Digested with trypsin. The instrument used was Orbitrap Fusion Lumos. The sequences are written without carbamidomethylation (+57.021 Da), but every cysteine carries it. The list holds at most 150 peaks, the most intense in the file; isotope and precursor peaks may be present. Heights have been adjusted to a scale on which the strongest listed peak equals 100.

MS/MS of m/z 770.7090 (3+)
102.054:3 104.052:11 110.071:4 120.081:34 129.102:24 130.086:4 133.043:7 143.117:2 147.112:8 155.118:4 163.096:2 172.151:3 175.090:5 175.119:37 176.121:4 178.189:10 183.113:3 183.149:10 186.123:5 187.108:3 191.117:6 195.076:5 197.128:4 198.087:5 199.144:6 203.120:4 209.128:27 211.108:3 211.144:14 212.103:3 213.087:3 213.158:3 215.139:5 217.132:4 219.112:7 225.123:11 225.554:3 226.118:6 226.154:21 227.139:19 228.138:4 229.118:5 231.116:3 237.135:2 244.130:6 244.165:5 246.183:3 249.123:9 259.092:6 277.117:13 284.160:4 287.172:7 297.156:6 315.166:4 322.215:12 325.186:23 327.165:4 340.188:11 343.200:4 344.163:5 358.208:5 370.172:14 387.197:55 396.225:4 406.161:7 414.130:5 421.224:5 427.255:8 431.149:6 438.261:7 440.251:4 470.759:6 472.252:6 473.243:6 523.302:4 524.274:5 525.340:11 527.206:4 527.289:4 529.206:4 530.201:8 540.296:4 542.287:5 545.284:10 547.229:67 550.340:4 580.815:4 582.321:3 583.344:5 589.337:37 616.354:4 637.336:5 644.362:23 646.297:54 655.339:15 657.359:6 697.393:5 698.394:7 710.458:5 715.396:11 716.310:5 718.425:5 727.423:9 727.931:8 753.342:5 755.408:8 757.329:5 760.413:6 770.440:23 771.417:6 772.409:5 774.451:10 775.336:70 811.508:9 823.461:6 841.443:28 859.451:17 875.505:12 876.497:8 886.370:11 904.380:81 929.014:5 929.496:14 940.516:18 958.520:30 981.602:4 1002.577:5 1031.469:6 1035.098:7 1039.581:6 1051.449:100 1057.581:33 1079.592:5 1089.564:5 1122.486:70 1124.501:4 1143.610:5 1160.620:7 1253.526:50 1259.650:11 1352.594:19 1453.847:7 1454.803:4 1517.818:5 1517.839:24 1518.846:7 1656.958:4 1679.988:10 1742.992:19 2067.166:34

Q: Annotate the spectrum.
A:
* 1051.449 = y8
* 904.380 = y7
* 775.336 = y6
* 1122.486 = y9
* 547.229 = y4
* 387.197 = y3
* 646.297 = y5
* 1253.526 = y10
* 175.119 = y1
* 120.081 = imm. F
* 1057.581 = b11
* 958.520 = b10
* 841.443 = b9-H2O
* 644.362 = b6
* 1352.594 = y11
* 940.516 = b10-H2O
* 859.451 = b9
* 370.172 = y3-NH3
* 277.117 = int. FE
* 886.370 = y7-H2O
* 1259.650 = b13
* 715.396 = b7
* 104.052 = imm. M
* 249.123 = int. FE-CO
* 530.201 = y4-NH3
* 406.161 = int. FEE
* 219.112 = int. AF
* 133.043 = imm. C(cam)
* 199.144 = int. VV
* 191.117 = int. AF-CO
* 244.130 = b2
* 226.118 = b2-H2O
* 259.092 = int. EE
* 470.759 = b10-H2O^2
* 1039.581 = b11-H2O
* 697.393 = b7-H2O
* 229.118 = int. EV
* 757.329 = y6-H2O
* 421.224 = b9-H2O^2
* 215.139 = int. TL
* 772.409 = b8
* 176.121 = y1 isotope
* 315.166 = int. VAGS
* 203.120 = int. VM-CO
* 197.128 = int. TL-H2O
* 102.054 = imm. E
* 211.108 = int. EV-H2O
* 231.116 = int. VM
* 213.087 = int. PD
* 213.158 = int. LV
* 187.108 = int. SV

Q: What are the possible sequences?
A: DKSTLVAGSVVMAFEEVCPDR, very strong

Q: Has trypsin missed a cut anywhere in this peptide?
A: Missed cleavages: 1; C-terminal to K2.

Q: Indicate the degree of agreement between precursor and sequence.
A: By calculation the m/z is 770.7083, which means an error of +0.9 ppm.

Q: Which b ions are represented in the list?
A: b2, b6, b7, b8, b9, b10, b11 and b13.

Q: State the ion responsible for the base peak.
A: It is y8 at m/z 1051.449: the last 8 residues (FEEVCPDR), charge 1+.